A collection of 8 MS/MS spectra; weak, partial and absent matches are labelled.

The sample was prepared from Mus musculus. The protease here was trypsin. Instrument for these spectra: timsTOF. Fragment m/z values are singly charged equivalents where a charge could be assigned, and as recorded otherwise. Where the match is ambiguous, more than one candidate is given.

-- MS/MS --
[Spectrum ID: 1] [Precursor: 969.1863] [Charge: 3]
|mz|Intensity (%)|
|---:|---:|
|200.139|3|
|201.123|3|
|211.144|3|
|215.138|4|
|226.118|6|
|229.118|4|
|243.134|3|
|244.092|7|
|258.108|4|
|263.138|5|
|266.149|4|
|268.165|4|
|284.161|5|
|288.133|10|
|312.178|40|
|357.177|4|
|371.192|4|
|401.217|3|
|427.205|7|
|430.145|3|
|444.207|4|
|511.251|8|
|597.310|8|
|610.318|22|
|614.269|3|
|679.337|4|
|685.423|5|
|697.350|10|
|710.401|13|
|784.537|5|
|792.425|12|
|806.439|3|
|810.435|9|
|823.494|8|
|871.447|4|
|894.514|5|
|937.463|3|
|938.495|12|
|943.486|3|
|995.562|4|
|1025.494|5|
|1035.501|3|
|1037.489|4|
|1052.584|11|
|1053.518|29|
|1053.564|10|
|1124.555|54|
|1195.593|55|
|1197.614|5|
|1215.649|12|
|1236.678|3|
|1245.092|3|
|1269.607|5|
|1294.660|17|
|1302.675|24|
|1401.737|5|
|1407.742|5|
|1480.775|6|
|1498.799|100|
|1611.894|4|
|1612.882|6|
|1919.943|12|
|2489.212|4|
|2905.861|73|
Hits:
1. (+57.02)-IPENVSLQDAAVLPVSYGTAILAVDHR - 0.75
Fragment matches: 312.178 = y2, 427.205 = y3, 597.310 = y5, 894.514 = y8, 995.562 = y9, 1052.584 = y10, 1215.649 = y11, 1302.675 = y12, 1401.737 = y13, 1498.799 = y14, 1611.894 = y15, 806.439 = y15^2+, 268.165 = b2, 511.251 = b4, 610.318 = b5, 697.350 = b6, 810.435 = b7, 938.495 = b8, 1053.518 = b9, 1124.555 = b10, 1195.593 = b11, 1294.660 = b12, 1407.742 = b13, 679.337 = b6-H2O, 792.425 = b7-H2O, 1035.501 = b9-H2O, 201.123 = internal SL, 211.144 = internal LP, 244.092 = internal EN, 258.108 = internal DAA, 266.149 = internal PVS-H2O, 284.161 = internal PVS, 357.177 = internal LQD, 444.207 = internal SLQD

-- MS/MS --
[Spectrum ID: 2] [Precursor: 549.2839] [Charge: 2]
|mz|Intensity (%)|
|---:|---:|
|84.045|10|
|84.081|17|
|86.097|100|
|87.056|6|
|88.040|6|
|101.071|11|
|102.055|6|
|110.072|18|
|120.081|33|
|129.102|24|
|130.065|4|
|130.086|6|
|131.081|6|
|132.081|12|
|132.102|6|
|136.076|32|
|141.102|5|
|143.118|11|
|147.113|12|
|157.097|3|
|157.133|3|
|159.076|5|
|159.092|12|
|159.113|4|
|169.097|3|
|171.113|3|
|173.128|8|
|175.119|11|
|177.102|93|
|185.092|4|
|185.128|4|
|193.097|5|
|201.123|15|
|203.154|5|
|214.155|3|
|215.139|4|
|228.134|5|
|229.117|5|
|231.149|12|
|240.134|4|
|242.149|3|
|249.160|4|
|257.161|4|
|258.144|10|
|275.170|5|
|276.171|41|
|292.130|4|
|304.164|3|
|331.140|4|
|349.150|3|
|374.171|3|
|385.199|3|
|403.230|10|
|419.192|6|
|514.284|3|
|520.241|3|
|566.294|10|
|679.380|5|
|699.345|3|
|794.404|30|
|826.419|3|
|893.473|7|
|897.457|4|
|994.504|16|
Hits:
1. (+57.02)-FVDLYGAQK - 0.90
Fragment matches: 147.113 = y1, 275.170 = y2, 403.230 = y4, 566.294 = y5, 679.380 = y6, 794.404 = y7, 893.473 = y8, 304.164 = b2, 419.192 = b3, 129.102 = y1-H2O, 130.086 = y1-NH3, 257.161 = y2-H2O, 258.144 = y2-NH3, 177.102 = a1, 276.171 = a2, 201.123 = internal DL-CO, 229.117 = internal DL, 292.130 = internal YGA, 84.045 = imm(Q-NH3), 84.081 = imm(K-NH3), 86.097 = imm(L/I), 88.040 = imm(D), 101.071 = imm(Q), 120.081 = imm(F), 136.076 = imm(Y)

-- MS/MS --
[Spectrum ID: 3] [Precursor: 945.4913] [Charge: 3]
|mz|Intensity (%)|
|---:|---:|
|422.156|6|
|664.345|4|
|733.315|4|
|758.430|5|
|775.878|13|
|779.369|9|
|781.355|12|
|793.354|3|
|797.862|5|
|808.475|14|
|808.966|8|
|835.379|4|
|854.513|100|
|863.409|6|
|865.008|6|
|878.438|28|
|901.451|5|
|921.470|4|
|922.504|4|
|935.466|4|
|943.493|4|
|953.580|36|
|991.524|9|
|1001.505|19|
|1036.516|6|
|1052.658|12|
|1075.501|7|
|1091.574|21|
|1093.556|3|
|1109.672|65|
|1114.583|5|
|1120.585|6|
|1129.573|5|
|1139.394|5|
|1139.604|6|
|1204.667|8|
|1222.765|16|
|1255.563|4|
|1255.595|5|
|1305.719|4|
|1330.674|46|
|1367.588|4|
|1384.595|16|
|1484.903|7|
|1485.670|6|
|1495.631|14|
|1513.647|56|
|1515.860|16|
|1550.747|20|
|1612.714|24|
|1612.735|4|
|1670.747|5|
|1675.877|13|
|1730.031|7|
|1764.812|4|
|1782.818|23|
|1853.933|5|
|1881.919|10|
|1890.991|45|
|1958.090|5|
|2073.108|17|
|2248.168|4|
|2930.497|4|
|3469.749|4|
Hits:
1. QDTEAHVPDVYEEVLGVVPITTLGPR - 0.90
Fragment matches: 854.513 = y8, 953.580 = y9, 1052.658 = y10, 1109.672 = y11, 1222.765 = y12, 781.355 = b7, 1255.563 = b11, 1384.595 = b12, 1513.647 = b13, 1612.714 = b14, 863.409 = b15^2+, 1782.818 = b16, 1881.919 = b17, 1330.674 = b25^2+, 1367.588 = b12-NH3, 1495.631 = b13-H2O, 797.862 = b14-H2O^2+, 1764.812 = b16-H2O, 422.156 = internal YEE

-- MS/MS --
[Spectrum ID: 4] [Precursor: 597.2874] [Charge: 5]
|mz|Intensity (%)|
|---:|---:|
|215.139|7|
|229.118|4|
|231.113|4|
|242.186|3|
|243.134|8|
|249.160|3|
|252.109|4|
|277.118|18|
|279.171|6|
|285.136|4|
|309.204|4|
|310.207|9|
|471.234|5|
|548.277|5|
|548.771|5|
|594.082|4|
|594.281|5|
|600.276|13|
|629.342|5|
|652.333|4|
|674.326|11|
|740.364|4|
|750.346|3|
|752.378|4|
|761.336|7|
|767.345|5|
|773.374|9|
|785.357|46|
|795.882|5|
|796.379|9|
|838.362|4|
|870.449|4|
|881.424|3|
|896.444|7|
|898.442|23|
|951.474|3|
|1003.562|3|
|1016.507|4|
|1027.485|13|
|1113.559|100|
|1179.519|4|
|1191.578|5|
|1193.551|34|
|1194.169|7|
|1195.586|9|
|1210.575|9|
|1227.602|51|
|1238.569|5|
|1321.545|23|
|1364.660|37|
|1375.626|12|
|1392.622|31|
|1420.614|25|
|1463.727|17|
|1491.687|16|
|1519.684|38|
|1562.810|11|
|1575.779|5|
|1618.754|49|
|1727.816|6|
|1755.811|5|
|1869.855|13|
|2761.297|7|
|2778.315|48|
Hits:
1. GFGGVQVSPPNENVVVHNPSRPWWER with a calcium ion in place of two protons (+37.947 Da) (unlocalised) - 0.40
Fragment matches: 773.374 = y5, 1016.507 = y7, 1113.559 = y8, 1227.602 = y9, 1364.660 = y10, 1463.727 = y11, 1562.810 = y12, 2778.315 = y24, 1321.545 = b13, 1420.614 = b14, 1519.684 = b15, 1618.754 = b16, 1755.811 = b17, 1869.855 = b18, 548.277 = y8-H2O^2+, 548.771 = y8-NH3^2+, 1210.575 = y9-NH3, 674.326 = y10-NH3^2+, 2761.297 = y24-NH3, 1238.569 = b23-NH3^2+, 1392.622 = a14, 1491.687 = a15, 1727.816 = a17, 252.109 = internal HN

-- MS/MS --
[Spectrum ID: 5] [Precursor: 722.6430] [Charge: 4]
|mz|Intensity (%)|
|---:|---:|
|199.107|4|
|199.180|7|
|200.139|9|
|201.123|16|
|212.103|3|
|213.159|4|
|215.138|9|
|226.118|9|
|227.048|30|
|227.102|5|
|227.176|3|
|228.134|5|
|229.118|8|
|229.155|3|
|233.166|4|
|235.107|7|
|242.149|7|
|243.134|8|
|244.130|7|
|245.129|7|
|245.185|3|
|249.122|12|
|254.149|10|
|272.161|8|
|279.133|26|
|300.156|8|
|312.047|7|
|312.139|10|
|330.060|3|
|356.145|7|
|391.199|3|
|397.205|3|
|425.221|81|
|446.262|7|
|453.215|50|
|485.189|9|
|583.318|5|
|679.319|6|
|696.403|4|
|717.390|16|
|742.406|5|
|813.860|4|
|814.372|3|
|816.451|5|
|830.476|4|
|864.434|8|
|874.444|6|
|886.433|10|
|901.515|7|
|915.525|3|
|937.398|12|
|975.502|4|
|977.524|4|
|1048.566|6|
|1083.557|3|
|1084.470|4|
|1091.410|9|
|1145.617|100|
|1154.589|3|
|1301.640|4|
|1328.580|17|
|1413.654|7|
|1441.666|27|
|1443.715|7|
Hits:
1. KYAPTGVIAITAASVAAFC(+57.02)QAVLHGEIK with an M+1 precursor - 0.90
Fragment matches: 446.262 = y4, 583.318 = y5, 696.403 = y6, 1154.589 = y10, 1443.715 = y13, 717.390 = b7, 830.476 = b8, 901.515 = b9, 977.524 = y9-NH3

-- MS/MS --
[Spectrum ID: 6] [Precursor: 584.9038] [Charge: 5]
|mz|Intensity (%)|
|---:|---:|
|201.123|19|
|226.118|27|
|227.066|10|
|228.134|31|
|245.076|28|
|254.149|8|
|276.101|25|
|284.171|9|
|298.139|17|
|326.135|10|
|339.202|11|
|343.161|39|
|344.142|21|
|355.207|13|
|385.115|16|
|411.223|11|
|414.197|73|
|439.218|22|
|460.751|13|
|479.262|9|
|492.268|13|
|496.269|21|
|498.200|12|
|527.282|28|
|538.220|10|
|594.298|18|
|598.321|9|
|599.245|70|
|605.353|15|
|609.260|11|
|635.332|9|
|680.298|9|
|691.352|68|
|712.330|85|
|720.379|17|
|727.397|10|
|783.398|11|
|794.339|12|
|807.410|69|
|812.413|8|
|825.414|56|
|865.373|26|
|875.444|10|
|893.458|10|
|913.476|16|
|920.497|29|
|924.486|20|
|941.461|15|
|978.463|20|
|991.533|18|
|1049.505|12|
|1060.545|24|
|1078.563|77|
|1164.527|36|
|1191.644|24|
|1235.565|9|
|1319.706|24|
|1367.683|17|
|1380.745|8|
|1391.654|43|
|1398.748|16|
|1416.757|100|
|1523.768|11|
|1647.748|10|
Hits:
1. (+57.02)-VADALANAAGHLDDLPGALSALSDLHAHK - 0.75
Fragment matches: 284.171 = y2, 355.207 = y3, 492.268 = y4, 605.353 = y5, 720.379 = y6, 807.410 = y7, 920.497 = y8, 460.751 = y8^2+, 991.533 = y9, 496.269 = y9^2+, 1078.563 = y10, 1191.644 = y11, 1319.706 = y13, 1416.757 = y14, 228.134 = b2, 343.161 = b3, 414.197 = b4, 527.282 = b5, 598.321 = b6, 783.398 = b8, 1391.654 = b14, 1060.545 = y10-H2O, 1398.748 = y14-H2O, 201.123 = internal LS, 226.118 = internal PGA, 339.202 = internal LPGA, 344.142 = internal LDD

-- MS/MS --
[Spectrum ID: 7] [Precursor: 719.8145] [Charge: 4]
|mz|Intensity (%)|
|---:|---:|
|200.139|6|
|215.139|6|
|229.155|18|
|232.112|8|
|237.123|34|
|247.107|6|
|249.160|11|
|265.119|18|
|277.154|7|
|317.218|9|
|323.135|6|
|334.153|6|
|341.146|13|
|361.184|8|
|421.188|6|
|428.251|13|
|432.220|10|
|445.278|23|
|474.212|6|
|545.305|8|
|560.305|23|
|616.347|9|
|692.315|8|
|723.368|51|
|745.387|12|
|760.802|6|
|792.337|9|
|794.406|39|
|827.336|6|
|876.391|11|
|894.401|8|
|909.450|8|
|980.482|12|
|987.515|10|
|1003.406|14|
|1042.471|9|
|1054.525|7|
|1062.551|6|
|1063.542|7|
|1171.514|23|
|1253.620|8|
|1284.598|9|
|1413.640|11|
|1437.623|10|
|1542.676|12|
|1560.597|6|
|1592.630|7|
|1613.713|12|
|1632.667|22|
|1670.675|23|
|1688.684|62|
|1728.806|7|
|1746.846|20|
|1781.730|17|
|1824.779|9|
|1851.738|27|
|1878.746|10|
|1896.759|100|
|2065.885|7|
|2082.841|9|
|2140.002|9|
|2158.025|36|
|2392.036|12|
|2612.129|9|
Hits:
1. YTYGPGATTIYPAAGGSDDWAYDQGIK with a calcium ion in place of two protons (+37.947 Da) (unlocalised) - 0.40
Fragment matches: 317.218 = y3, 445.278 = y4, 560.305 = y5, 723.368 = y6, 794.406 = y7, 980.482 = y8, 760.802 = y14^2+, 1688.684 = y16, 1851.738 = y17, 2065.885 = y19, 2392.036 = y23, 2612.129 = y25, 265.119 = b2, 1896.759 = b19, 2082.841 = b20, 428.251 = y4-NH3, 1670.675 = y16-H2O, 247.107 = b2-H2O, 894.401 = b9-H2O, 1878.746 = b19-H2O, 237.123 = a2, 215.139 = internal TI, 249.160 = internal IY-CO, 277.154 = internal IY, 421.188 = internal WAY

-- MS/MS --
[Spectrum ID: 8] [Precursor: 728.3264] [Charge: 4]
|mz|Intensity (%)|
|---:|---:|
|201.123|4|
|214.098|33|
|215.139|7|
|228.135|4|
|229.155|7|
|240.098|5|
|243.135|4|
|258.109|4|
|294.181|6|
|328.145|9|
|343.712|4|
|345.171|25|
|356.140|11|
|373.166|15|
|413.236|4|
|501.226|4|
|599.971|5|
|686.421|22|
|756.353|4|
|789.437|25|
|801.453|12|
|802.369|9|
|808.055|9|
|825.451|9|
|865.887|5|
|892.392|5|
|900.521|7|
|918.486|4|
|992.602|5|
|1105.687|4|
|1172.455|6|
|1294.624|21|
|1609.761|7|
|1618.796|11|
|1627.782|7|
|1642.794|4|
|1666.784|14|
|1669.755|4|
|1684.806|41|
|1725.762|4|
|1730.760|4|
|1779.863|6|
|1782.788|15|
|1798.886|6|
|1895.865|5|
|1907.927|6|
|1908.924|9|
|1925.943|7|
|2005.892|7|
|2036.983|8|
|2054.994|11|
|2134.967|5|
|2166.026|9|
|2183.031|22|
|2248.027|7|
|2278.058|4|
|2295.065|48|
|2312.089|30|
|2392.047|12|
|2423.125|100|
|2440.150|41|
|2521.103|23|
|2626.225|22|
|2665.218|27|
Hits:
1. WWQQEEQLGPEES(+79.97)REEVRFPDR - 0.80
Fragment matches: 789.437 = y6, 918.486 = y7, 1725.762 = y13, 1782.788 = y14, 1895.865 = y15, 373.166 = b2, 501.226 = b3, 1627.782 = y13-H3PO4, 1684.806 = y14-H3PO4, 1925.943 = y16-H3PO4, 2054.994 = y17-H3PO4, 2134.967 = y17-H2O, 2312.089 = y19-H3PO4, 2392.047 = y19-H2O, 2440.150 = y20-H3PO4, 2521.103 = y20-NH3, 2626.225 = y21-H3PO4, 345.171 = a2